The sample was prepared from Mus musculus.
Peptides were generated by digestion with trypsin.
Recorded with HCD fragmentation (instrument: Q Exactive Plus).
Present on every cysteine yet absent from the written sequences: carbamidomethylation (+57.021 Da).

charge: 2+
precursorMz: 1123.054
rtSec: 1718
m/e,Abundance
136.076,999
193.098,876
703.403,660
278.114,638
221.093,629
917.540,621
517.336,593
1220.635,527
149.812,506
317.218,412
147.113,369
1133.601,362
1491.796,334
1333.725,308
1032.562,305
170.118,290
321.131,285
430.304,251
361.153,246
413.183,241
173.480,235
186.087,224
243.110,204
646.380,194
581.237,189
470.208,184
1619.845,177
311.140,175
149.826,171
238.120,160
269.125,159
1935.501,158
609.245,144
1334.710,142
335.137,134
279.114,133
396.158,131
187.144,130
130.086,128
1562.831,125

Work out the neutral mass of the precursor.
2244.093 Da = 2 × (m/z − 1.00728).

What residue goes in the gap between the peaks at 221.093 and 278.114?
Taking the difference yields 57.021, in agreement with glycine (G), residue mass 57.021.

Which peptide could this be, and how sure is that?
GYGYGQGAGTLSTDK(hib)GESLGIK, highly likely

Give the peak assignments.
147.113 -> y1, 317.218 -> y3, 430.304 -> y4, 517.336 -> y5, 646.380 -> y6, 703.403 -> y7, 917.540 -> y8, 1032.562 -> y9, 1133.601 -> y10, 1220.635 -> y11, 1333.725 -> y12, 1491.796 -> y14, 1562.831 -> y15, 1619.845 -> y16, 221.093 -> b2, 278.114 -> b3, 130.086 -> y1-NH3, 193.098 -> a2, 186.087 -> int. GQ, 243.110 -> int. GQG, 136.076 -> immonium Y

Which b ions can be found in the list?
b2 and b3.

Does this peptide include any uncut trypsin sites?
It has none.

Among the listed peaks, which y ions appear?
y1, y3, y4, y5, y6, y7, y8, y9, y10, y11, y12, y14, y15 and y16.